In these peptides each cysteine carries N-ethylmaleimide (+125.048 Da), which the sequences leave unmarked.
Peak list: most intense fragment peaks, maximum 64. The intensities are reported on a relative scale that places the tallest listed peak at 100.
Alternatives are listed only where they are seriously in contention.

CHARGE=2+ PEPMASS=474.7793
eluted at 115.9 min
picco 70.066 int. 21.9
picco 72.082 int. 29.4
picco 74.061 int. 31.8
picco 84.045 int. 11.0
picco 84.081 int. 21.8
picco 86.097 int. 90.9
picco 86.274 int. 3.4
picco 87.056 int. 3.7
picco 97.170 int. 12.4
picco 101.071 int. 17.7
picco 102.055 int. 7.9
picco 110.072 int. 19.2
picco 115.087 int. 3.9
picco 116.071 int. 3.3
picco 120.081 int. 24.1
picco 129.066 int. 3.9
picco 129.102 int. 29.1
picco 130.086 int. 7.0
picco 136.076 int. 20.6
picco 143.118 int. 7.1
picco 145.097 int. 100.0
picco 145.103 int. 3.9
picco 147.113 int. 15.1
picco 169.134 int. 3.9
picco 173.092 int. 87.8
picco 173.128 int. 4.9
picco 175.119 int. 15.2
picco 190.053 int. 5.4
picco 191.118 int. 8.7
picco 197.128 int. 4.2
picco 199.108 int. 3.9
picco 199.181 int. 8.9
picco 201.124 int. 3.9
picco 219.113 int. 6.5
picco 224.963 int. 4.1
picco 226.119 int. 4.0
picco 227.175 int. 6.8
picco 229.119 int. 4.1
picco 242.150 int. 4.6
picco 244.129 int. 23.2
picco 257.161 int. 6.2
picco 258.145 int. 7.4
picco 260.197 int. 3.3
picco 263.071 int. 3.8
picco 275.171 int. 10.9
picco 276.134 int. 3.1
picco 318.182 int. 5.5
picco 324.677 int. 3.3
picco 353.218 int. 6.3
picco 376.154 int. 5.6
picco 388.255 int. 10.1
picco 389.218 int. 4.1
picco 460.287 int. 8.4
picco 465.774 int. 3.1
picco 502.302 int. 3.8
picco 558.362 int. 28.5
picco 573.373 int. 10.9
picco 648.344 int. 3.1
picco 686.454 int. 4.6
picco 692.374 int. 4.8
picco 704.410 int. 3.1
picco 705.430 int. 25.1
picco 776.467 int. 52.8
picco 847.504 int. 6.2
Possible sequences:
* TAAFGLLQK, very strong, 99%
Calculated monoisotopic mass: 947.5440 Da | Intensity explained: 73% | Cleavages seen: 7 of 8 | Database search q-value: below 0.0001 | From protein: Conserved oligomeric Golgi complex subunit 3 (Cog3, Q961G1) | Position in protein: 632-640 | Protein's organism: Drosophila melanogaster | Measured neutral mass: 947.544 Da | Residues whose order the peaks leave open: G5-L6
Labelled peaks: 145.097: a2, 86.097: immonium L/I, 173.092: b2, 776.467: y7, 74.061: a1, 129.102: y1-H2O, 558.362: y5, 705.430: y6, 120.081: immonium F, 244.129: b3, 84.081: immonium K-NH3, 101.071: immonium Q, 147.113: y1, 84.045: immonium Q-NH3, 275.171: y2, 388.255: y3, 199.181: internal LL-CO, 191.118: internal AF-CO, 258.145: y2-NH3, 130.086: y1-NH3, 227.175: internal LL, 219.113: internal AF, 353.218: y6++, 847.504: y8, 257.161: y2-H2O, 318.182: internal FGL, 242.150: internal LQ, 389.218: internal AFGL, 226.119: b3-H2O, 465.774: prec-H2O++, 276.134: internal AFG

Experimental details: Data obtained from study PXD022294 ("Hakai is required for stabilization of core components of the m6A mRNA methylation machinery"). The biological material was derived from Drosophila melanogaster. The sample: strain: S2R+; material: cells; genotype: control knockdown (lacZ dsRNA). Protein digestion was performed with trypsin. Spectra from Q Exactive Plus, fragmentation method HCD.